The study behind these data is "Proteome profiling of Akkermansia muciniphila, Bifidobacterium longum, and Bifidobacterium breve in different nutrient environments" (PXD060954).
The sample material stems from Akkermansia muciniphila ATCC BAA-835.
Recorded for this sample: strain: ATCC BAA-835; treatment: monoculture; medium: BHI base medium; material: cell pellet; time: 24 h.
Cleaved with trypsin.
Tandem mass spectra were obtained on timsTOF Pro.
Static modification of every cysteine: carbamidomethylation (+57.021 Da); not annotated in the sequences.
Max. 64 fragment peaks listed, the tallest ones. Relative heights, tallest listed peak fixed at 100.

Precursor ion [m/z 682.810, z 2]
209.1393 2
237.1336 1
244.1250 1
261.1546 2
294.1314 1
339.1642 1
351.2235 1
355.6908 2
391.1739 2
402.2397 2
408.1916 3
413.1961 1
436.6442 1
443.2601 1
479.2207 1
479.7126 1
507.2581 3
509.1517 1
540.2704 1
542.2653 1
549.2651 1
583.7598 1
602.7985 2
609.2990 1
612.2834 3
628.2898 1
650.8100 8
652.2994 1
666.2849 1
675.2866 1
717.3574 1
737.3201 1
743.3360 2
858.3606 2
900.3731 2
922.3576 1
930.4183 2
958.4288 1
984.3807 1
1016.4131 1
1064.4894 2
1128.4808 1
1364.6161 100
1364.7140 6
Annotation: a2 209.1393; b2 237.1336; y2-NH3 244.1250; y2 261.1546; y3 408.1916; y4-CH4SO 443.2601; b8 2+ 479.2207; y4 507.2581; precursor-CH4SO 2+ 650.8100; y6 737.3201; b6 743.3360; b7 858.3606; y7 900.3731; y9-CH4SO 1064.4894; y9 1128.4808; precursor 1364.6161
Peptide: HVLDYDDVM[Oxidation]NK - 0.90
Mods: oxidation on M9; Intensity explained: 76%; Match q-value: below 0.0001; Protein: Protein translocase subunit SecA (secA, B2UPV6); Position in protein: 789-799; Observed mass: 1363.605 Da; Residues whose order the peaks leave open: H1-V2, L3-D4, N10-K11